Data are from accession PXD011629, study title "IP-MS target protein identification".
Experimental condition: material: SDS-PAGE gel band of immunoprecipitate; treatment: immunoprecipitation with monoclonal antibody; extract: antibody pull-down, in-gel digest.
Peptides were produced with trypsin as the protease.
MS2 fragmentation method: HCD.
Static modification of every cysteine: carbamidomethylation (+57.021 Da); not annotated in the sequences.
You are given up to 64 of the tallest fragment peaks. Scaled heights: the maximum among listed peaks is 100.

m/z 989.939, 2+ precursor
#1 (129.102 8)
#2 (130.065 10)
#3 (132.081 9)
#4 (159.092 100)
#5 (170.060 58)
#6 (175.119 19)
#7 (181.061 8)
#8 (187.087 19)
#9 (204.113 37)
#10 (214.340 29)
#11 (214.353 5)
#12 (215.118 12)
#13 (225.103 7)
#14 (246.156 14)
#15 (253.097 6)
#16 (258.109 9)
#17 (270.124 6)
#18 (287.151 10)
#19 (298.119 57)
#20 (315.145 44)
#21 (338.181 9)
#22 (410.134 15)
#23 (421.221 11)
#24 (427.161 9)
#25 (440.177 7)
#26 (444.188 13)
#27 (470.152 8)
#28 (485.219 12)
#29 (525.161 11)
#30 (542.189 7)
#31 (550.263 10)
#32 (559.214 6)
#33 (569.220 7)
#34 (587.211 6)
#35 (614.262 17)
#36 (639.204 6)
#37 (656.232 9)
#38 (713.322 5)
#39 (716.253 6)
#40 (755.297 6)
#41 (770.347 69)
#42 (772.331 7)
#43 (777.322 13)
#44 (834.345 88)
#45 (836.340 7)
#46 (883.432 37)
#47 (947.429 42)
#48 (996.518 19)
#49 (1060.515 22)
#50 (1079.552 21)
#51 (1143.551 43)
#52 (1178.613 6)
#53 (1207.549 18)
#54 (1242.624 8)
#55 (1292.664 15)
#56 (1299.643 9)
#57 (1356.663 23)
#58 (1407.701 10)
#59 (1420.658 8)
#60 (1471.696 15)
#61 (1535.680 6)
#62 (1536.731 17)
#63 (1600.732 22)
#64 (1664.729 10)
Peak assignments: 159.092 = imm W, 175.119 = y1, 258.109 = internal-QE, 287.151 = a2, 298.119 = b2-NH3, 315.145 = b2, 338.181 = y2, 421.221 = y3-CH4SO, 427.161 = b3-NH3, 444.188 = b3, 485.219 = y3, 542.189 = b4-NH3, 550.263 = y4-CH4SO, 559.214 = b4, 614.262 = y4, 656.232 = b6-NH3, 713.322 = y5-CH4SO, 755.297 = b7-NH3, 770.347 = y6-CH4SO, 772.331 = b7, 777.322 = y5, 834.345 = y6, 883.432 = y7-CH4SO, 947.429 = y7, 996.518 = y8-CH4SO, 1060.515 = y8, 1143.551 = y9-CH4SO, 1207.549 = y9, 1242.624 = y10-CH4SO, 1299.643 = y11-CH4SO, 1356.663 = y12-CH4SO, 1420.658 = y12, 1471.696 = y13-CH4SO, 1535.680 = y13, 1600.732 = y14-CH4SO, 1664.729 = y14
Best candidate: WQEDGGVM[+15.9949]IIGYEM[+15.9949]YR [0.99]
Mods: oxidation on M8 and oxidation on M14
Molecular formula: C87H127N21O28S2
Calculated monoisotopic mass: 1977.8601 Da
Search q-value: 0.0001
Source protein: Transcriptional regulator ATRX (ATRX, P46100)
Protein positions: 1672-1687
Organism: Homo sapiens
Precursor neutral mass: 1977.863 Da
Stretches of unproven order: W1-Q2, G5-V7